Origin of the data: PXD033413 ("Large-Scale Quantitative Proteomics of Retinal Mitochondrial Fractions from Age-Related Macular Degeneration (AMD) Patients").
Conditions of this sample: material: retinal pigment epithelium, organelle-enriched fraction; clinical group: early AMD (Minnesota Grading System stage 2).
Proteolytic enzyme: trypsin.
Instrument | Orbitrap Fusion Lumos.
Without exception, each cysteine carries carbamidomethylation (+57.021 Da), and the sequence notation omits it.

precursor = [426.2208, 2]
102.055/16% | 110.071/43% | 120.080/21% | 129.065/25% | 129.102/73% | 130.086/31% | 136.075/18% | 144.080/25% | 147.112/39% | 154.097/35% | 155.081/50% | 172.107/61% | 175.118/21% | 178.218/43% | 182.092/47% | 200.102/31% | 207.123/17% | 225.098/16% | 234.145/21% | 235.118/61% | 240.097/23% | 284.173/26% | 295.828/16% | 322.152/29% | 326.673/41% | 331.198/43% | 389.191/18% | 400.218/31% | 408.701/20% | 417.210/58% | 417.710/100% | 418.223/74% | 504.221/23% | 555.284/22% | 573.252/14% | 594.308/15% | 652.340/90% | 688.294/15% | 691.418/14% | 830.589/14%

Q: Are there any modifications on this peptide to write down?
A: Modifications to report: none.

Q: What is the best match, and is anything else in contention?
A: {"QAPHSPSK": "confident"}

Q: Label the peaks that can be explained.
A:
immonium H 110.071
y1-H2O 129.102
y1-NH3 130.086
y1 147.112
a2 172.107
b2-H2O 182.092
b2 200.102
internal PH-CO 207.123
internal HS 225.098
y2 234.145
internal PH 235.118
internal PHS 322.152
y6²⁺ 326.673
y3 331.198
y4-H2O 400.218
prec-H2O²⁺ 417.210
prec-NH3²⁺ 417.710
y4 418.223
b5-NH3 504.221
y5 555.284
y6 652.340
b7-NH3 688.294

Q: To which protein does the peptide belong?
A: Pre-B-cell leukemia transcription factor-interacting protein 1 (PBXIP1, Q96AQ6), residues 39 to 46.

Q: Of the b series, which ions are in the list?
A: b2.

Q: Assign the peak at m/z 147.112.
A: m/z 147.112 is labelled y1, which refers to the last residue (K), charge 1+.

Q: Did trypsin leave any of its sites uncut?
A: No missed sites.